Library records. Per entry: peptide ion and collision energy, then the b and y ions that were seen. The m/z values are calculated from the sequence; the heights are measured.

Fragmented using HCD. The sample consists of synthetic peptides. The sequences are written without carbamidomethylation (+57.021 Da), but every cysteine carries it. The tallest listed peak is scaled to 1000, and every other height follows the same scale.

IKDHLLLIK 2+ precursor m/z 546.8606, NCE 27
[
851.53 | 1000 y7
490.32 | 932 y8++
147.11 | 601 y1
833.52 | 396 b7
946.61 | 320 b8
242.19 | 276 b2
736.51 | 260 y6
260.20 | 213 y2
417.27 | 157 b7++
720.44 | 155 b6
473.81 | 154 b8++
357.21 | 140 b3
486.36 | 139 y4
426.27 | 124 y7++
373.28 | 123 y3
599.45 | 117 y5
979.63 | 103 y8
607.36 | 100 b5
494.27 | 70 b4
368.76 | 23 y6++
360.72 | 22 b6++
]

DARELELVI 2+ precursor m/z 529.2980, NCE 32
[
827.43 | 1000 b7
714.34 | 720 b6
926.49 | 305 b8
132.10 | 233 y1
231.17 | 121 y2
585.30 | 49 b5
357.67 | 29 b6++
414.22 | 19 b7++
343.17 | 14 b3
472.22 | 10 b4
]

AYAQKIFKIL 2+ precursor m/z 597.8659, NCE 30
[
532.32 | 1000 b9++
235.11 | 960 b2
675.38 | 611 b6
822.45 | 554 b7
245.19 | 492 y2
480.82 | 411 y8++
960.62 | 388 y8
950.55 | 376 b8
761.53 | 284 y6
306.14 | 282 b3
434.20 | 212 b4
373.28 | 206 y3
475.78 | 190 b8++
562.35 | 189 y9++
520.35 | 162 y4
889.59 | 125 y7
633.43 | 123 y5
132.10 | 94 y1
1063.63 | 57 b9
445.30 | 47 y7++
1123.69 | 18 y9
381.27 | 16 y6++
]

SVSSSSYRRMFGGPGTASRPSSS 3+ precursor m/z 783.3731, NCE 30
[
986.48 | 1000 b19++
187.11 | 941 b2
377.17 | 909 y4
1060.50 | 755 y12
620.30 | 671 y6
193.08 | 642 y2
505.75 | 510 b9++
473.73 | 509 y10++
747.86 | 451 y15++
946.46 | 396 y10
274.14 | 379 b3
691.34 | 374 y7
280.11 | 290 y3
]

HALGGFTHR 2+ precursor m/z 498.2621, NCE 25
[
787.42 | 1000 y7
209.10 | 894 b2
674.34 | 403 y6
858.46 | 388 y8
322.19 | 136 b3
175.12 | 97 y1
429.73 | 87 y8++
617.32 | 56 y5
821.41 | 37 b8
379.21 | 28 b4
560.29 | 18 y4
413.23 | 16 y3
312.18 | 12 y2
436.23 | 11 b5
]

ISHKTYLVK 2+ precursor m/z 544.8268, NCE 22
[
444.77 | 1000 y7++
488.28 | 353 y8++
147.11 | 271 y1
942.54 | 216 b8
751.47 | 167 y6
623.38 | 147 y5
471.77 | 129 b8++
246.18 | 115 y2
843.47 | 94 b7
]

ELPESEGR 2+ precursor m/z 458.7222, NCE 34
[
337.66 | 1000 y6++
674.31 | 968 y6
448.22 | 684 y4
577.26 | 580 y5
232.14 | 175 y2
175.12 | 110 y1
243.13 | 64 b2
361.18 | 46 y3
394.20 | 7 y7++
]

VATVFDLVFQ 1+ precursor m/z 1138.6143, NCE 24
[
746.41 | 1000 b7
845.48 | 930 b8
768.39 | 926 y6
621.32 | 535 y5
992.55 | 436 b9
294.14 | 282 y2
518.30 | 183 b5
867.46 | 180 y7
968.51 | 124 y8
371.23 | 113 b4
]

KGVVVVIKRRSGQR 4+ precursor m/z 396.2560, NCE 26
[
485.31 | 1000 y13+++
466.30 | 93 y12+++
433.28 | 75 y11+++
649.41 | 25 y11++
175.12 | 23 y1
400.25 | 22 y10+++
599.88 | 16 y10++
550.34 | 10 y9++
500.81 | 9 y8++
447.23 | 9 y4
360.20 | 7 y3
186.12 | 6 b2
]